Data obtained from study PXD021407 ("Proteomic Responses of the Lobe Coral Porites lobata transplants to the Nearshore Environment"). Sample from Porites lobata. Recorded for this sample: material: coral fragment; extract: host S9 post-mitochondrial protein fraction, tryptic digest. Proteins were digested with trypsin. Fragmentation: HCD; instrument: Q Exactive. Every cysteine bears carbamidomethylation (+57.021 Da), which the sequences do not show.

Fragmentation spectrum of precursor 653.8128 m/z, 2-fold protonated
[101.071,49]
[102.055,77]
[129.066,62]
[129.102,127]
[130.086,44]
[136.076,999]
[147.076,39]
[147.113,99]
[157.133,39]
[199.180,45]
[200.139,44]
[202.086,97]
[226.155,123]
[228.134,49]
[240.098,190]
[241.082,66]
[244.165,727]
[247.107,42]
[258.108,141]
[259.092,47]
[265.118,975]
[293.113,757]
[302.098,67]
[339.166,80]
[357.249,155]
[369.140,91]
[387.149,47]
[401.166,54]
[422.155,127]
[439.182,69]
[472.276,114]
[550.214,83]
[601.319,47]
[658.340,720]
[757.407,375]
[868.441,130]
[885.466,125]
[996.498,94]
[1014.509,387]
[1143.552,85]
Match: YEEQVGEDLPK
Assignment confidence: 99%
Mods: none; Calculated monoisotopic mass: 1305.6089 Da; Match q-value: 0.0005; Protein's organism: Porites lobata; Measured neutral mass: 1305.611 Da; Peptide ends: one end was not made by the enzyme
Peak assignments:
101.071 Imm-Q
102.055 Imm-E
129.102 y1-H2O
130.086 y1-NH3
136.076 Imm-Y
147.113 y1
200.139 internal QV-CO
226.155 y2-H2O
228.134 internal QV
240.098 internal EQ-H2O
241.082 internal EE-H2O
244.165 y2
258.108 internal EQ
259.092 internal EE
265.118 a2
293.113 b2
302.098 internal GED
357.249 y3
369.140 internal EEQ-H2O
387.149 internal EEQ
401.166 internal VGED
422.155 b3
472.276 y4
550.214 b4
601.319 y5
658.340 y6
757.407 y7
868.441 y8-NH3
885.466 y8
996.498 y9-H2O
1014.509 y9
1143.552 y10